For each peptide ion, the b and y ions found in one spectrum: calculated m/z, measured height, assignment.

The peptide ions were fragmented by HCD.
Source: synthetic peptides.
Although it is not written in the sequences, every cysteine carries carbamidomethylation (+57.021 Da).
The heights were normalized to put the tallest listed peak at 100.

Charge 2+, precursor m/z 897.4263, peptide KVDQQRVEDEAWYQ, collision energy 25
147.076	11	y1
310.140	10	y2
343.198	9	b3
496.219	7	y3
549.781	3	b9^2+
614.302	3	b10^2+
649.820	23	b11^2+
696.299	3	y5
742.860	66	b12^2+
824.392	100	b13^2+
983.527	4	b8
1098.554	10	b9
1227.596	5	b10
1298.634	8	b11
1484.713	4	b12

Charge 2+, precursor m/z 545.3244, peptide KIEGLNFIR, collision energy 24
175.119	10	y1
242.186	15	b2
288.203	1	y2
371.229	10	b3
435.271	2	y3
481.277	2	y8^2+
541.334	3	b5
549.314	9	y4
662.398	2	y5
719.420	28	y6
848.462	100	y7
915.530	5	b8
961.547	64	y8

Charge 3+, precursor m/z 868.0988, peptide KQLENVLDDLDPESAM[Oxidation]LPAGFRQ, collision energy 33
147.076	59	y1
303.178	9	y2
338.182	10	y6^2+
499.287	7	b4
507.267	9	y4
578.305	10	y5
613.330	5	b5
660.324	12	y12^2+
675.357	100	y6
712.399	15	b6
788.441	22	y7
825.483	11	b7
935.477	12	y8
940.510	6	b8
1006.514	7	y9
1055.537	12	b9
1093.546	11	y10
1168.621	5	b10
1222.589	4	y11
1283.648	23	b11
1319.641	7	y12

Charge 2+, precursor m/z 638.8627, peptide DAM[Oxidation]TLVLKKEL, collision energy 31
132.102	9	y1
187.071	42	b2
261.145	14	y2
334.107	67	b3
389.239	91	y3
421.789	4	y7^2+
435.154	57	b4
472.313	10	y8^2+
517.334	77	y4
545.831	71	y9^2+
548.238	43	b5
573.315	80	b10^2+
581.349	43	y10^2+
630.419	61	y5
647.307	38	b6
729.487	100	y6
760.391	11	b7
842.571	47	y7
943.619	59	y8
1016.581	17	b9
1090.654	7	y9

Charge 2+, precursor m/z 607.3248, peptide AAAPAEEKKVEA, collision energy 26
143.081	10	b2
214.119	10	b3
219.098	2	y2
311.171	2	b4
318.166	1	y3
382.208	2	b5
446.261	1	y4
452.243	2	y8^2+
498.280	3	b10^2+
500.769	100	y9^2+
511.251	1	b6
536.288	37	y10^2+
562.801	9	b11^2+
571.806	8	y11^2+
574.356	2	y5
640.294	1	b7
703.398	3	y6
832.441	4	y7
896.484	3	b9
903.478	5	y8
995.552	6	b10
1000.531	23	y9
1071.568	3	y10

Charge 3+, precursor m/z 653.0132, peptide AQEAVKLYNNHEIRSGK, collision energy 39
147.113	19	y1
200.103	100	b2
204.134	5	y2
291.166	15	y3
329.146	42	b3
400.183	13	b4
413.730	17	y7^2+
447.267	21	y4
470.752	7	y8^2+
499.251	5	b5
527.773	9	y9^2+
560.352	63	y5
609.305	28	y10^2+
665.847	34	y11^2+
689.394	64	y6
729.894	39	y12^2+
740.430	6	b7
779.428	12	y13^2+
814.947	10	y14^2+
826.453	35	y7
879.468	10	y15^2+
940.496	27	y8
1054.539	37	y9
1217.602	50	y10
1330.686	34	y11
1458.781	11	y12

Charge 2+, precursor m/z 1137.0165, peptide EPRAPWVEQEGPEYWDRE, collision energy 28
304.162	9	y2
383.204	1	b3
768.331	2	y5
965.484	1	b8
1023.969	5	y16^2+
1051.448	5	y8
1063.490	4	b17^2+
1072.495	100	y17^2+
1093.542	2	b9
1222.585	2	b10
1308.549	1	y10

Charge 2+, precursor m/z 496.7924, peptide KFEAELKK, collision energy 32
147.113	100	y1
275.208	21	y2
276.171	12	b2
388.292	19	y3
405.213	10	b3
588.372	21	y5
605.293	17	b5
717.414	50	y6
718.377	36	b6
846.472	24	b7
864.483	100	y7

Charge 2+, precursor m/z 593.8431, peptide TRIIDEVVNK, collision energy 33
147.113	30	y1
258.156	5	b2
261.156	56	y2
360.224	10	y3
364.701	3	b6^2+
371.240	17	b3
459.293	4	y4
484.324	5	b4
588.335	5	y5
599.351	51	b5
728.394	100	b6
816.446	2	y7
827.462	77	b7
926.531	48	b8
929.530	3	y8
1040.573	21	b9

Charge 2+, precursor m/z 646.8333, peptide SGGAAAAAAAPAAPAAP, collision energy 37
116.071	100	y1
187.108	35	y2
202.082	13	b3
273.119	12	b4
344.156	16	b5
355.198	19	y4
415.194	18	b6
486.231	16	b7
557.268	28	b8
628.305	30	b9
699.342	38	b10
867.432	10	b12
938.469	11	b13

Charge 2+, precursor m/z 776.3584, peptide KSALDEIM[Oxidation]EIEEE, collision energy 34
148.060	100	y1
216.134	3	b2
277.103	14	y2
287.171	3	b3
379.208	5	b7^2+
400.255	17	b4
406.146	10	y3
452.726	34	b8^2+
515.282	19	b5
517.247	27	b9^2+
573.789	3	b10^2+
644.325	29	b6
757.409	58	b7
904.444	31	b8
1033.487	76	b9
1146.571	24	b10
1275.614	15	b11

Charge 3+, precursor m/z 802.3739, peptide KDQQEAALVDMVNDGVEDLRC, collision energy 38
179.048	21	y1
244.129	5	b2
315.148	3	b5^2+
335.150	14	y2
350.667	6	b6^2+
372.188	4	b3
386.185	6	b7^2+
442.727	4	b8^2+
448.234	100	y3
492.261	3	b9^2+
500.246	5	b4
549.775	2	b10^2+
563.261	19	y4
629.289	12	b5
692.303	33	y5
700.326	19	b6
771.363	52	b7
791.372	8	y6
848.393	56	y7
884.447	39	b8
963.420	17	y8
983.516	9	b9
1077.463	34	y9
1098.543	36	b10
1176.531	10	y10
1229.583	4	b11
1307.572	4	y11
1422.599	6	y12

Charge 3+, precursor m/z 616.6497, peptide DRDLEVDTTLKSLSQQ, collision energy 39
147.076	72	y1
272.135	13	b2
387.162	68	b3
500.246	40	b4
629.289	100	b5
687.349	8	b12^2+
728.357	24	b6
843.384	60	b7
944.432	8	b8
1045.480	14	b9
1158.564	16	b10

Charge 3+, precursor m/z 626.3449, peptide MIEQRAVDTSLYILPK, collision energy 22
147.113	4	y1
244.166	14	y2
245.132	18	b2
414.723	11	b7^2+
472.237	9	b8^2+
522.761	4	b9^2+
566.277	5	b10^2+
633.397	26	y5
688.401	3	y12^2+
704.350	5	b12^2+
729.371	4	b6
746.481	12	y6
752.430	14	y13^2+
760.893	3	b13^2+
816.951	100	y14^2+
828.440	12	b7
833.513	9	y7
873.493	23	y15^2+
934.561	3	y8
1049.588	14	y9